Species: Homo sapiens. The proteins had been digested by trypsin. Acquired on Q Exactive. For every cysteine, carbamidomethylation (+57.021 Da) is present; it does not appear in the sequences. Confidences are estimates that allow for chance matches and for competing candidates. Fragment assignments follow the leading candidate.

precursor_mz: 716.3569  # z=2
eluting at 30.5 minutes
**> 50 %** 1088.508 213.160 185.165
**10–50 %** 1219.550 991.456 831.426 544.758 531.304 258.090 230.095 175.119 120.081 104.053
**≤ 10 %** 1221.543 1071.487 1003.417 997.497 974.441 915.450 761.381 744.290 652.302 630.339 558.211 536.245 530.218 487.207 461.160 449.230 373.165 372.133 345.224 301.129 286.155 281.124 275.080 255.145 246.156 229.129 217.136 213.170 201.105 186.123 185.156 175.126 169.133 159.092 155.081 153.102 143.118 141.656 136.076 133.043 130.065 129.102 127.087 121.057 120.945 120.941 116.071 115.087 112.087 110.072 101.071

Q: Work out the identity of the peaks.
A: {"imm(M)": 104.05, "imm(R-17)": 112.09, "imm(C(cam))": 133.04, "imm(W)": 159.09, "y1": 175.12, "a2": 185.17, "b2": 213.16, "y2-17": 229.13, "internal-PC-28": 230.10, "y2": 246.16, "internal-PC": 258.09, "internal-CN": 275.08, "internal-WV": 286.16, "internal-NW": 301.13, "y3": 345.22, "internal-PCN": 372.13, "internal-WW": 373.17, "internal-CNW": 461.16, "internal-NWW": 487.21, "y4": 531.30, "y8-17^2+": 536.25, "y8^2+": 544.76, "internal-PCNW": 558.21, "internal-PCNWW": 744.29, "y6": 831.43, "y7": 991.46, "y8-17": 1071.49, "y8": 1088.51, "y9": 1219.55}

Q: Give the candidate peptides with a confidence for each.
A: {"VIMPCNWWVAR": "near certain"}

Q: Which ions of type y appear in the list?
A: y1, y2, y3, y4, y6, y7, y8 and y9.

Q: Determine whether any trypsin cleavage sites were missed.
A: None present.

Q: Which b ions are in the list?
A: b2.